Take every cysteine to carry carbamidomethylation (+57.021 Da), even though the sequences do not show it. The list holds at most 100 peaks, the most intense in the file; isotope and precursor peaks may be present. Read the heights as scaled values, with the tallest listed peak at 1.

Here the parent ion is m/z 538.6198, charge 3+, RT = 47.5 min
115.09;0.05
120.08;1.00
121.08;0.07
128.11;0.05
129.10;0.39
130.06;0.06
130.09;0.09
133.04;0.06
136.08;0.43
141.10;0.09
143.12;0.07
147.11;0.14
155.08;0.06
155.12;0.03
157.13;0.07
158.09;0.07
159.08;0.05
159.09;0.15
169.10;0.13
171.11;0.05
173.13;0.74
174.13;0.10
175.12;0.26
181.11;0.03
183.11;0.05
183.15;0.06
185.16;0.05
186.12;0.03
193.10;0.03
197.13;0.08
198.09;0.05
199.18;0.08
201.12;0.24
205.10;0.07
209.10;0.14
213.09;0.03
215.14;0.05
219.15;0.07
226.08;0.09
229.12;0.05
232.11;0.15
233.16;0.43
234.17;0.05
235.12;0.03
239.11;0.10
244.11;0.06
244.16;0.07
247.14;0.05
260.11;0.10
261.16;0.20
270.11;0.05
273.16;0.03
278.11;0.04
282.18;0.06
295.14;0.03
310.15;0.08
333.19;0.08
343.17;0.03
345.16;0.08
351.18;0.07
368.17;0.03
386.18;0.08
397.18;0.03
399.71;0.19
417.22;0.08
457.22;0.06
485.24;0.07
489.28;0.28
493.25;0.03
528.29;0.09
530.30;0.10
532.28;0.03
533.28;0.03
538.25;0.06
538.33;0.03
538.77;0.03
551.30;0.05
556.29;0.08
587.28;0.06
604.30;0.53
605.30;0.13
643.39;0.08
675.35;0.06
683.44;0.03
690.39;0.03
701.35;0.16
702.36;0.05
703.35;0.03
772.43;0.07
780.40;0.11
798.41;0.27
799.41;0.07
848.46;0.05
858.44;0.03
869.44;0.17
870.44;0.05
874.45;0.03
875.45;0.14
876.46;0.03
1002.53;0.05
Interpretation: LFVFTHAPPN[+0.9840]GSGLR
ID confidence: very high, 99%
PTMs: deamidation on N10 | Molecular formula: C75H112N20O20 | Bond coverage: 7 of 14 | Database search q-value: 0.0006 | From protein: Calcineurin-like phosphoesterase domain-containing protein (PTTT1_LOCUS41649, A0A8J9SC46) | Residues: 212-226 | Organism: Phaeodactylum tricornutum
What each peak is: 120.08 imm. F, 121.08 imm. F M+1, 158.09 y1-NH3, 175.12 y1, 233.16 a2, 234.17 a2 M+1, 261.16 b2, 270.11 int(PN[+0.9840]G), 310.15 int(THA), 351.18 y7(2+), 368.17 int(FTH-H2O), 386.18 int(FTH), 399.71 y8(2+), 457.22 int(FTHA), 489.28 y5, 587.28 y6-NH3, 604.30 y6, 605.30 y6 M+1, 701.35 y7, 702.36 y7 M+1, 780.40 y8-H2O, 798.41 y8, 799.41 y8 M+1, 869.44 y9, 870.44 y9 M+1

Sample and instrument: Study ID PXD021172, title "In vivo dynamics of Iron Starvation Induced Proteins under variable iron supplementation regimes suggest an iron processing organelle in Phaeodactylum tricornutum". Sample: Phaeodactylum tricornutum. Recorded for this sample: material: cells. Peptides were produced with trypsin as the protease. The instrument used was Q Exactive Plus.